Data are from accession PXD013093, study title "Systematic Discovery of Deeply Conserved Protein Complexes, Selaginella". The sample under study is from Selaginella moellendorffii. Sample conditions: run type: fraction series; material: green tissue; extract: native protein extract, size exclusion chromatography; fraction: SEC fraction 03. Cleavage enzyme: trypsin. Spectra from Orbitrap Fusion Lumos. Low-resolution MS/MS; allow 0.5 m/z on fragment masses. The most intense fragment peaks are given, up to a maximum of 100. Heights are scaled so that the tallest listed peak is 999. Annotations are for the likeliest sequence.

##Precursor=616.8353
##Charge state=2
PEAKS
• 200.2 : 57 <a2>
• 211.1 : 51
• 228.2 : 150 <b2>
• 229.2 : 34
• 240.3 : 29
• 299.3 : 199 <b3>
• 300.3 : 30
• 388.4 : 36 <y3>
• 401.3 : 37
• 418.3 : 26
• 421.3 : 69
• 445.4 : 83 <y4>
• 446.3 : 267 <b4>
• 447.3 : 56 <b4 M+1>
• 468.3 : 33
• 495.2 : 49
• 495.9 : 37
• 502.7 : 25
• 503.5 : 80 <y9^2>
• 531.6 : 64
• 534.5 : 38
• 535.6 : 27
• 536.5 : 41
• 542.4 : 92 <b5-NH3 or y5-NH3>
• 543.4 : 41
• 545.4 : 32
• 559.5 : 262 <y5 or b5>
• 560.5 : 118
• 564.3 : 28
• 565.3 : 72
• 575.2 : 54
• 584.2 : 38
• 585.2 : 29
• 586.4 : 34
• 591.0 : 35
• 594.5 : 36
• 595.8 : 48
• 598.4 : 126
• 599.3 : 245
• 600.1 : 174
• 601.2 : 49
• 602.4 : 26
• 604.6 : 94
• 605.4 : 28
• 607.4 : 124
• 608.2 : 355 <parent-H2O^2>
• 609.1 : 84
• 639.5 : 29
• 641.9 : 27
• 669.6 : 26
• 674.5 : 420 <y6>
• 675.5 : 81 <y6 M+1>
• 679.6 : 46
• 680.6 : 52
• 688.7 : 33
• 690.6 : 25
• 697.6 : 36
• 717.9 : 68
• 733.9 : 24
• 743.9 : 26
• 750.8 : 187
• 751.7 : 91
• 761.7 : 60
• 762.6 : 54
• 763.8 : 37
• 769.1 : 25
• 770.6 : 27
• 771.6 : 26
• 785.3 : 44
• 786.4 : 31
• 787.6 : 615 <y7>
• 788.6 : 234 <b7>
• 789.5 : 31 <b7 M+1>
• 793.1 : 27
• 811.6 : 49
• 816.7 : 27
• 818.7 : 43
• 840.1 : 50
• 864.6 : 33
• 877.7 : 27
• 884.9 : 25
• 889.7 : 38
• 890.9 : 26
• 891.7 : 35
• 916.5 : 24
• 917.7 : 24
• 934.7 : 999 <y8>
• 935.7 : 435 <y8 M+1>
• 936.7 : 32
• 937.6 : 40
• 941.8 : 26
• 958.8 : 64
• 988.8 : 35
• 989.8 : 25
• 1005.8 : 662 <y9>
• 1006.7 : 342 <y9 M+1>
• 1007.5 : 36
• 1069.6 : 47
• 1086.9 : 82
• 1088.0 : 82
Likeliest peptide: NLAFIDNGLQK - 99%
Chemical formula: C55H89N15O17
Theoretical neutral mass: 1231.6561 Da
Bond coverage: 6 of 10
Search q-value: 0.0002
Neutral mass: 1231.656 Da
Residues the ladder does not order: N1-L2, D6-N7, L9-K11